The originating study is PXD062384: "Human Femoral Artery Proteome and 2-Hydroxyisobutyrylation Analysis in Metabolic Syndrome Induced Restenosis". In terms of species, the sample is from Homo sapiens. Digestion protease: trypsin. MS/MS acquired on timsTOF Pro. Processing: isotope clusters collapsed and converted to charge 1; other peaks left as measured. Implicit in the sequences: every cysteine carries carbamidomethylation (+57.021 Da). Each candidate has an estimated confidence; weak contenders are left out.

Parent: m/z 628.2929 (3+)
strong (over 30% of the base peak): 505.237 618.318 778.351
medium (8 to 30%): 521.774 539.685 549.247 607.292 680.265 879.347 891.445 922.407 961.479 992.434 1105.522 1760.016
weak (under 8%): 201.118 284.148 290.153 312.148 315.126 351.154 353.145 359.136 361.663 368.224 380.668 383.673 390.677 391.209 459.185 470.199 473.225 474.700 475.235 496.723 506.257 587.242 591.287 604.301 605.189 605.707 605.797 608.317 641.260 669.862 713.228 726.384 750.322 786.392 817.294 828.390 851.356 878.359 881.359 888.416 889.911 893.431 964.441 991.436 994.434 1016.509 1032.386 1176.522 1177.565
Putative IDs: {"ADRDQ[Deamidated]YELLCLDNTR": 0.75, "ADR[Deamidated]DQYELLCLDNTR": 0.10}
Too few site-determining ions to place the modification firmly.
Protein: Serotransferrin (TF, P02787) | Protein positions: 237-251
Fragment ions, taking the likeliest candidate: 505.237 (y4), 618.318 (y5 +L), 778.351 (y6 +C), 891.445 (y7 +L), 587.242 (b5), 879.347 (b7 +YE), 992.434 (b8 +L), 496.723 (b8++), 1105.522 (b9 +L), 851.356 (a7), 964.441 (a8)